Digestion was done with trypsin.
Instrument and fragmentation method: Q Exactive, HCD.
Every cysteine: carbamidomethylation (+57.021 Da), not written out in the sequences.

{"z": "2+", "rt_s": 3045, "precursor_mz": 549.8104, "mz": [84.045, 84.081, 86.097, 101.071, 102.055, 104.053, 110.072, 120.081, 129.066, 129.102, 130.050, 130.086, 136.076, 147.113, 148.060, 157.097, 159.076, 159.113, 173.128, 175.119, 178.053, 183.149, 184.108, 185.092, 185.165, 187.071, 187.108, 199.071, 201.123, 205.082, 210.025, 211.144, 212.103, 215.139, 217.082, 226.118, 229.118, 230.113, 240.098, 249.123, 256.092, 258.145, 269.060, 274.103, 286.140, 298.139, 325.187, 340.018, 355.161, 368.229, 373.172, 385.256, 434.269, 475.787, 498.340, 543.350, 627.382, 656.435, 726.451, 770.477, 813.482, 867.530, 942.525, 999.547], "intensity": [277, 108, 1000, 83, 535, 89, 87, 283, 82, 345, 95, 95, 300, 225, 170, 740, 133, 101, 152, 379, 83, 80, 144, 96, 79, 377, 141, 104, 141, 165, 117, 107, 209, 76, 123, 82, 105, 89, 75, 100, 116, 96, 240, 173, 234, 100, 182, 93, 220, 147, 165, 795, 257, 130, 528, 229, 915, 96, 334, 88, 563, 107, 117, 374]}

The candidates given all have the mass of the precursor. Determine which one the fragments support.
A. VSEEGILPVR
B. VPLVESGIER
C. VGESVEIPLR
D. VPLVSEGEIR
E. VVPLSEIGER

Option C: VGESVEIPLR.

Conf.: very strong
Annotated peaks:
84.045 → E-H2O immonium
86.097 → L/I immonium
102.055 → E immonium
129.102 → a2
157.097 → b2
159.076 → internal-GE-CO
159.113 → internal-SV-CO
175.119 → y1
183.149 → internal-IP-CO
187.071 → internal-GE
187.108 → internal-SV
199.071 → internal-ES-H2O
201.123 → internal-VE-CO
211.144 → internal-IP
217.082 → internal-ES
229.118 → internal-VE
256.092 → internal-GES-H2O
258.145 → a3
274.103 → internal-GES
286.140 → b3
355.161 → b4-H2O
368.229 → y3-NH3
373.172 → b4
385.256 → y3
498.340 → y4
627.382 → y5
726.451 → y6
813.482 → y7
942.525 → y8
999.547 → y9